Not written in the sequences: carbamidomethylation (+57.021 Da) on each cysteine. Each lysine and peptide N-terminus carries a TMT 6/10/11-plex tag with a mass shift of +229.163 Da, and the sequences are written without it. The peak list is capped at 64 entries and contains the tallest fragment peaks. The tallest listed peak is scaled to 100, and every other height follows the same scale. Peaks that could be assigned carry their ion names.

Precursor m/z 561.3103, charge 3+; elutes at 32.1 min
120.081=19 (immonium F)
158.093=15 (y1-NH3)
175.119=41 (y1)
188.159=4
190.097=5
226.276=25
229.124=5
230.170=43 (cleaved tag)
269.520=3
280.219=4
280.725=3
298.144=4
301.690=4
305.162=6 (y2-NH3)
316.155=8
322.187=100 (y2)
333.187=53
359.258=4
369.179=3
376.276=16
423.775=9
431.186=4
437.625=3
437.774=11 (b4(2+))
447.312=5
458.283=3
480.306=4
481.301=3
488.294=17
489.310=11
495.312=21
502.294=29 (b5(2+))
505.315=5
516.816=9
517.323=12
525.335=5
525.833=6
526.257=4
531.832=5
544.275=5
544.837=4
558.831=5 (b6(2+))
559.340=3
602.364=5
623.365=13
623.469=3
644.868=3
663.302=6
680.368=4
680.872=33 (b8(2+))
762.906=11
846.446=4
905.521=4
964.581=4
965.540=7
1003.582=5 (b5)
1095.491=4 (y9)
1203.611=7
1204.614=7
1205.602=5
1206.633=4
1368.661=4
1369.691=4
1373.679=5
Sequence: KASEEIEDFR
Confidence in the match: 99%
PTMs: only the fixed ones
Molecular formula: C68[13C]8H122N16[15N]2O24
Calculated mass: 1680.9088 Da
Bond coverage: 6 of 9
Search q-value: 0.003
Source protein: Intraflagellar transport protein 43 homolog (IFT43, Q96FT9)
Taxon: Homo sapiens
Precursor neutral mass: 1680.909 Da

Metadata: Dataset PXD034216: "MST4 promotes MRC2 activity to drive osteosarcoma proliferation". The sample derives from Homo sapiens. The sample: strain: SaOS-2; material: osteosarcoma cells; tmt mix: MST4 overexpression and empty vector control, three replicates each. The enzyme used for digestion was trypsin. Spectra were acquired by HCD fragmentation; the instrument was Orbitrap Fusion.